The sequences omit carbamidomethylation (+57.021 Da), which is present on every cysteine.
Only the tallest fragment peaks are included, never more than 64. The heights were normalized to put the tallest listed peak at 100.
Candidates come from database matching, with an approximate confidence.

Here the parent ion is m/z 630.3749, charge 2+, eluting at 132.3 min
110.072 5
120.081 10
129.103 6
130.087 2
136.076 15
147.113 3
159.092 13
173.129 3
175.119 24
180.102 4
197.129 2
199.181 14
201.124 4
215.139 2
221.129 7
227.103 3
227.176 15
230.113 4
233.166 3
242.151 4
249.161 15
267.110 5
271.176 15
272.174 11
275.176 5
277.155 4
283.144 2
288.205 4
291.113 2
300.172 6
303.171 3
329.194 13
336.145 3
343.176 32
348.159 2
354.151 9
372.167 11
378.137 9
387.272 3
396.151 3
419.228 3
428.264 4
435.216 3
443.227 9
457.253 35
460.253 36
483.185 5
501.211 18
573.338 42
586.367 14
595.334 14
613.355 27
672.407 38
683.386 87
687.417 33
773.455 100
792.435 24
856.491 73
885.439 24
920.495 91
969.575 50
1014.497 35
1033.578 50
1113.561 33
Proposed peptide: ILLM(+15.99)TVLPTSR [secure]
Mass error: +2.7 ppm | Matched intensity: 50% | Cleavages seen: 7 of 10 | Protein's organism: Toxoplasma gondii | Observed mass: 1258.735 Da | Residues the ladder does not order: P8-S10
Ions assigned:
773.46,y7
920.50,y8
856.49,y8-CH4SO
1033.58,y9
969.58,y9-CH4SO
573.34,y5
672.41,y6
460.25,y4
687.42,b6
175.12,y1
227.18,b2
199.18,a2
443.23,y4-NH3
348.16,int(M(+15.99)TV)

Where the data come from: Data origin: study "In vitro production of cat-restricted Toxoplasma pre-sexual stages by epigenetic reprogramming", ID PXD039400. The study's record names Homo sapiens and Toxoplasma gondii RH. Sample details: strain: RH AP2XII-1 mAID / AP2XI-2 mAID; material: infected human foreskin fibroblast cells; genotype: AP2XII-1 and AP2XI-2 conditional double knockdown (auxin-inducible degron); treatment: indole-3-acetic acid (AP2 depletion); time: 48 h; medium: DMEM with 10% fetal bovine serum. enzyme=trypsin. The mass spectrometer was Q Exactive HF.